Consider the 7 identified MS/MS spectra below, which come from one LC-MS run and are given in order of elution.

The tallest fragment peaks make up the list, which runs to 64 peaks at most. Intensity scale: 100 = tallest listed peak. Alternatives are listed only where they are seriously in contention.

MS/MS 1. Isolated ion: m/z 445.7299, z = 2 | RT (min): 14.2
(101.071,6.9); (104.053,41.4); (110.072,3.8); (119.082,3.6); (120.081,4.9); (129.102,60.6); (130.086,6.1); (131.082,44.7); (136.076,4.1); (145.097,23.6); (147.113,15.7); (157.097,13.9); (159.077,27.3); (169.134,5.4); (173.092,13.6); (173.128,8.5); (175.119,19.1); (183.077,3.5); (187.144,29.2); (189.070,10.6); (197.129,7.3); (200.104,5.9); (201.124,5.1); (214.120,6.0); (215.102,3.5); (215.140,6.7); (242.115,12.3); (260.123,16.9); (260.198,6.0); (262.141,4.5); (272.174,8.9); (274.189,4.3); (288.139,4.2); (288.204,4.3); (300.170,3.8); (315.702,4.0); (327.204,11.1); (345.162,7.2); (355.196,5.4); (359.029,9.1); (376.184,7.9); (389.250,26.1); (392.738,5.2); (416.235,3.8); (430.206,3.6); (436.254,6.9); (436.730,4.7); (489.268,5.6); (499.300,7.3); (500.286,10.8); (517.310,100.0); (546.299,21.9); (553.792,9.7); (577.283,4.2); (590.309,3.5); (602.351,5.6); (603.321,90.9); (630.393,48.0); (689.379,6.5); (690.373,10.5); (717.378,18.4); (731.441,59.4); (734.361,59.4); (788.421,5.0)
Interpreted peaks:
y1: 175.119
y5: 546.299
y6: 603.321
y7: 734.361
b2: 157.097
b3: 288.139
b4: 345.162
y4-NH3: 430.206
a2: 129.102
p-H2O^2: 436.730
int(GVG): 214.120
Imm-M: 104.053
Match: GVMGVGTNR
Probability: 0.95
Other possibilities: none in contention
Mods: none | Formula: C35H63N13O12S | Organism: Cellulophaga lytica
Another precursor seems to contribute: TADLINDK [z=2] - y1 147.113, b2 173.092, y2 262.141, y3 376.184, y4 489.268, y5 602.351, y6 717.378

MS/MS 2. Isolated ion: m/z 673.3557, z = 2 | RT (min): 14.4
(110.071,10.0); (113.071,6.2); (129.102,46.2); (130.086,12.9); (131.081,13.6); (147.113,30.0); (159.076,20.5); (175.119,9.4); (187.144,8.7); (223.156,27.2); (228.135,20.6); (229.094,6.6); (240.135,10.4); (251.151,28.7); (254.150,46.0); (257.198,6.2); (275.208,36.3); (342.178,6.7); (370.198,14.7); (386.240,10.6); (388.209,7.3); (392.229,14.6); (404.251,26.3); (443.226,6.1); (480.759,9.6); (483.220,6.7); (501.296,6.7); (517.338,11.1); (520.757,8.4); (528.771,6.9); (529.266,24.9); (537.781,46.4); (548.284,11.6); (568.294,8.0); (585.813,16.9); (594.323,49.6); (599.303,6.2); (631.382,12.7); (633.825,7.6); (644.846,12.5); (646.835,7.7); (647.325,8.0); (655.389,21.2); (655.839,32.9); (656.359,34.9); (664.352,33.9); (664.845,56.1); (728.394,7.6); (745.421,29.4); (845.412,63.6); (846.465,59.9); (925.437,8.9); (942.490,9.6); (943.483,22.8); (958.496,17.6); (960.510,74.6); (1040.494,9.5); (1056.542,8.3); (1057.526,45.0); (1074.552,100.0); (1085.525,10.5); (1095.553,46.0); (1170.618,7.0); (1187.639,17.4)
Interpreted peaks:
y1: 175.119
y8: 845.412
y9: 958.496
y10: 1095.553
y10^2: 548.284
b2: 251.151
b3: 388.209
b4: 501.296
b3-H2O: 370.198
a2: 223.156
p-H2O^2: 664.352
p-NH3^2: 664.845
Imm-H: 110.071
Match: HIHLPVQSGSDR
Probability: 0.90
Other possibilities: none in contention
Mods: none | Formula: C57H92N20O18 | Organism: Cellulophaga lytica

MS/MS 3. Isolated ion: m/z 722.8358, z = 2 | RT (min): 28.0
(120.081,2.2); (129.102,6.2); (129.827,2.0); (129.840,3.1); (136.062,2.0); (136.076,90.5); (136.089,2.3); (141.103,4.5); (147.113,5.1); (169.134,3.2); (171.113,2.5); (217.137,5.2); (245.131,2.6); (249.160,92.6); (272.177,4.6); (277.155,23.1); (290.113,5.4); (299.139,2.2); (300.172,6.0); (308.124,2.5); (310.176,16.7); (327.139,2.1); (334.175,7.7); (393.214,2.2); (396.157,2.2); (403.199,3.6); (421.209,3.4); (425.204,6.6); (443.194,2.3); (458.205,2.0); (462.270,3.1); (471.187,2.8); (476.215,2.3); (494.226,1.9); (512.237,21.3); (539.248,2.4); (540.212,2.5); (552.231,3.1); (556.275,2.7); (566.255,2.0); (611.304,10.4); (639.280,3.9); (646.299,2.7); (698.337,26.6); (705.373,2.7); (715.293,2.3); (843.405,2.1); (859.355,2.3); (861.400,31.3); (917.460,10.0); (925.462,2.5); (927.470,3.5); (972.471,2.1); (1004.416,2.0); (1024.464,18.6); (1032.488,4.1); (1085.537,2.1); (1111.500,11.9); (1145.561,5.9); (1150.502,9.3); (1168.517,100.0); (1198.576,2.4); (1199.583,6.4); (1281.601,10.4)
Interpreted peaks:
y1: 147.113
y2: 310.176
y3: 425.204
y4: 512.237
y5: 611.304
y6: 698.337
y7: 861.400
y8: 1024.464
y9: 1111.500
y10: 1168.517
y11: 1281.601
b2: 277.155
b3: 334.175
b4: 421.209
y1-H2O: 129.102
y4-H2O: 494.226
y10-H2O: 1150.502
b4-H2O: 403.199
a2: 249.160
a4: 393.214
int(LG): 171.113
int(GSY-H2O): 290.113
int(GSY): 308.124
int(GSYY): 471.187
Imm-Y: 136.076
Match: YLGSYYSVSDYK
Probability: 0.99
Other possibilities: none in contention
Mods: none | Formula: C68H93N13O22 | Organism: Cellulophaga lytica

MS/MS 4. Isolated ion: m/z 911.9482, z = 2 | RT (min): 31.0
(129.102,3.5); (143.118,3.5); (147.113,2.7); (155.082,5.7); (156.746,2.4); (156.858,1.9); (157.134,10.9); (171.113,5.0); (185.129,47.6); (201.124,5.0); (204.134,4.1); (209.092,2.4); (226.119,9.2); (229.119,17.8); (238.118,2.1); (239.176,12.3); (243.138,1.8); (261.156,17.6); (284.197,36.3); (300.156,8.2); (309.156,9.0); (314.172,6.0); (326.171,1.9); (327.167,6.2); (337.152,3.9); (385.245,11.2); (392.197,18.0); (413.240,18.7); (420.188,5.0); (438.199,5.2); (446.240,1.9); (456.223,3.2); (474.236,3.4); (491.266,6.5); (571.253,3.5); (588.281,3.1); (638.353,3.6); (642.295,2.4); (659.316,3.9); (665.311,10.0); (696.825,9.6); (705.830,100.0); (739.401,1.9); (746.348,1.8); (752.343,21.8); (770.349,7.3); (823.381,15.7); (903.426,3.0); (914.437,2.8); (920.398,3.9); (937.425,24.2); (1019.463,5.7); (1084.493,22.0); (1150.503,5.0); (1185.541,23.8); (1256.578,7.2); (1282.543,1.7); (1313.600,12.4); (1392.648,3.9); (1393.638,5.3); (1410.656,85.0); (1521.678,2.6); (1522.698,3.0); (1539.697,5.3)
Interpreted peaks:
y1: 147.113
y2: 204.134
y3: 261.156
y4: 392.197
y5: 491.266
y6: 665.311
y7: 752.343
y8: 823.381
y9: 937.425
y10: 1084.493
y11: 1185.541
y12: 1256.578
y13: 1313.600
y14: 1410.656
y14^2: 705.830
y15: 1539.697
y15^2: 770.349
b2: 185.129
b3: 284.197
b4: 413.240
b7: 638.353
b8: 739.401
y1-H2O: 129.102
y5-NH3: 474.236
y9-NH3: 920.398
y14-H2O: 1392.648
y14-NH3: 1393.638
y14-H2O^2: 696.825
y15-H2O: 1521.678
a2: 157.134
a4: 385.245
p-NH3^2: 903.426
int(AV-CO): 143.118
int(PG): 155.082
int(AV): 171.113
int(VE-CO): 201.124
int(PGA): 226.119
int(VE): 229.119
int(AVE): 300.156
int(VEP): 326.171
int(PGAT): 327.167
int(FNAS): 420.188
int(PGATFN): 588.281
Match: LAVEPGATFNASC[+71.0371]VMGGK
Probability: 0.90
Other possibilities: none in contention
Organism: Cellulophaga lytica

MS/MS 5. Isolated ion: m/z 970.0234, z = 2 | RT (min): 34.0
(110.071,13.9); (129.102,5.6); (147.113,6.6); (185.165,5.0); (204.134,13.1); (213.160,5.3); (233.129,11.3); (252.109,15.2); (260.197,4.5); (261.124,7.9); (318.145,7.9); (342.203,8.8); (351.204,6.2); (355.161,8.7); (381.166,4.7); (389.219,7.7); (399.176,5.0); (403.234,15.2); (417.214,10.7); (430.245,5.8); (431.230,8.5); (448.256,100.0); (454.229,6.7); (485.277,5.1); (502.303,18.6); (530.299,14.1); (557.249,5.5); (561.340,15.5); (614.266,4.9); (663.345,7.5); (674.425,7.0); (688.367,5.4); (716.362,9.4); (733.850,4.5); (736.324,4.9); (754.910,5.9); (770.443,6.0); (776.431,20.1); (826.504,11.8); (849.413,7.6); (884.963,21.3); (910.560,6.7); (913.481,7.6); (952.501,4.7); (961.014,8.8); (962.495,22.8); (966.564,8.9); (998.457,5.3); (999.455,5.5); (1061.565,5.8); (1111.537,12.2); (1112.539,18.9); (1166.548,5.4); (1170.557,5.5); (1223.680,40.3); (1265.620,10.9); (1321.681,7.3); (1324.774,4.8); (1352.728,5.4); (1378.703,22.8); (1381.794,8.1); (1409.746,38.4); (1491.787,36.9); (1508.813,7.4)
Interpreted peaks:
y1: 147.113
y2: 204.134
y3: 351.204
y4: 448.256
y5: 561.340
y6: 674.425
y8: 910.560
y11: 1223.680
y12: 1352.728
y13: 1409.746
y14: 1508.813
y14^2: 754.910
y16^2: 884.963
y17^2: 913.481
b4: 431.230
b5: 530.299
b7: 716.362
b11: 1166.548
b12: 1265.620
b13: 1378.703
b14: 1491.787
y1-H2O: 129.102
y4-H2O: 430.245
a4: 403.234
a5: 502.303
a7: 688.367
p-H2O^2: 961.014
int(VI-CO): 185.165
int(VI): 213.160
int(PY-CO): 233.129
int(PY): 261.124
int(GPY): 318.145
int(GPYV): 417.214
int(PTDHVI): 663.345
Imm-H: 110.071
Match: LGPYVGEPTDHVIIPFGK
Probability: 0.99
Other possibilities: none in contention
Mods: none | Formula: C92H139N21O25 | Organism: Cellulophaga lytica

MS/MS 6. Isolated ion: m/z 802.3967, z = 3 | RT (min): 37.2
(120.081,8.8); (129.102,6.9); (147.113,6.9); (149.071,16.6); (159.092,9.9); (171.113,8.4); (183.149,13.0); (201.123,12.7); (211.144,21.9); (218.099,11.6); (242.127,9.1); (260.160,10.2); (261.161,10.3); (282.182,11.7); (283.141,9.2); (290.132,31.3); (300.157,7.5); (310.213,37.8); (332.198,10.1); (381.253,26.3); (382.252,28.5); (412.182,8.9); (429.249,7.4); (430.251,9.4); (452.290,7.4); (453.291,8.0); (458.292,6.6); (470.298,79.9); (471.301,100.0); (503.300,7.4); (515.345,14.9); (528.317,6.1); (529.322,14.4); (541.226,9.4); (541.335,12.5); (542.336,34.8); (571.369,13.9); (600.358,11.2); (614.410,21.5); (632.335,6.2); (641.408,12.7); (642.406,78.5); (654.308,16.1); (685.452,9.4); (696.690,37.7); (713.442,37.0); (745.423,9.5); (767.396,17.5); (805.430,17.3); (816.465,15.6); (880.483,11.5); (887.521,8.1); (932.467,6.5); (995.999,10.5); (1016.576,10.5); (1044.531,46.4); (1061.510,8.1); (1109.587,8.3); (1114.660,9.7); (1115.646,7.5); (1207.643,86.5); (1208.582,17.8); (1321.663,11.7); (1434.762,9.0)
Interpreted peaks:
y1: 147.113
y8: 932.467
y9: 1061.510
y10: 1208.582
y11: 1321.663
y12: 1434.762
y17^2: 995.999
y18^2: 1044.531
y18^3: 696.690
y1-H2O: 129.102
a2: 290.132
Imm-F: 120.081
Imm-W: 159.092
Match: WMPGQEEIIIFENDKEVAEK
Probability: 0.90
Other possibilities: none in contention
Mods: none | Formula: C108H165N25O35S | Organism: Cellulophaga lytica

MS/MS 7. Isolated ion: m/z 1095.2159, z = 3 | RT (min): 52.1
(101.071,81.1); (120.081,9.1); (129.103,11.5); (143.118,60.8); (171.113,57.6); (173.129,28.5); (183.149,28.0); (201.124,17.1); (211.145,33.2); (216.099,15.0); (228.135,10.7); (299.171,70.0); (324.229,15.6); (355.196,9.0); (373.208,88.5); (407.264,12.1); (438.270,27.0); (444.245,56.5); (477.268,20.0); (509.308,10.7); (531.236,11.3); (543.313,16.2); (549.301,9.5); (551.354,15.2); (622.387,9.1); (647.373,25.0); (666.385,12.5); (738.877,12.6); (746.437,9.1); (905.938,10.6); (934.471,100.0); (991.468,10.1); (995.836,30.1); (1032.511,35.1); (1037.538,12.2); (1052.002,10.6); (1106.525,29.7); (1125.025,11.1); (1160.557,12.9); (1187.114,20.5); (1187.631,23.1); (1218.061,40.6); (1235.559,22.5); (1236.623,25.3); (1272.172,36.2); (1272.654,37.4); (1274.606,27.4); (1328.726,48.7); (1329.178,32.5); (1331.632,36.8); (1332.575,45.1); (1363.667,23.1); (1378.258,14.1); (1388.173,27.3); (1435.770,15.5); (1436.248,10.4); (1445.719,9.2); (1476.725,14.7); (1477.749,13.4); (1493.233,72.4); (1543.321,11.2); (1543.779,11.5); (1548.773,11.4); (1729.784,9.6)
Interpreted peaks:
y3: 373.208
y4: 444.245
y5: 543.313
y8: 934.471
y10: 1106.525
y11: 1235.559
y12: 1363.667
y13: 1476.725
y13^2: 738.877
y19^2: 1125.025
y20^2: 1160.557
y21^2: 1218.061
y22^2: 1274.606
y23^2: 1331.632
y24^2: 1388.173
y26^2: 1493.233
b2: 171.113
b3: 299.171
b5: 509.308
b6: 622.387
y1-H2O: 129.103
y3-H2O: 355.196
y27-NH3^2: 1548.773
a2: 143.118
int(PL-CO): 183.149
int(PL): 211.145
int(VQ): 228.135
int(PLL): 324.229
int(VQPL): 438.270
int(PLLNI): 551.354
int(PLLNID): 666.385
Imm-Q: 101.071
Imm-F: 120.081
Match: AVQPLLNIDAFYEAFDIKEGDPMYVAPEK
Probability: 0.99
Other possibilities: none in contention
Mods: none | Formula: C152H227N33O46S | Organism: Cellulophaga lytica

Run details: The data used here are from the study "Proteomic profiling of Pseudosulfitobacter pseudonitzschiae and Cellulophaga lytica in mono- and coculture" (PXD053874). Organisms in this study: Cellulophaga lytica and Pseudosulfitobacter pseudonitzschiae. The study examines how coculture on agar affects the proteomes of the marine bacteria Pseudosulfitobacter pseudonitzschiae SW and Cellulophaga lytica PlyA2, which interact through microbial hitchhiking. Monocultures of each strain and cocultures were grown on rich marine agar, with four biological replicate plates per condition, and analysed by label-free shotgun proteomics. The sample: material: cells from agar colonies; medium: RMAR agar (1.2% agar). The protease here was trypsin. Peptides were fragmented with HCD and the spectra were recorded on Orbitrap Exploris 480.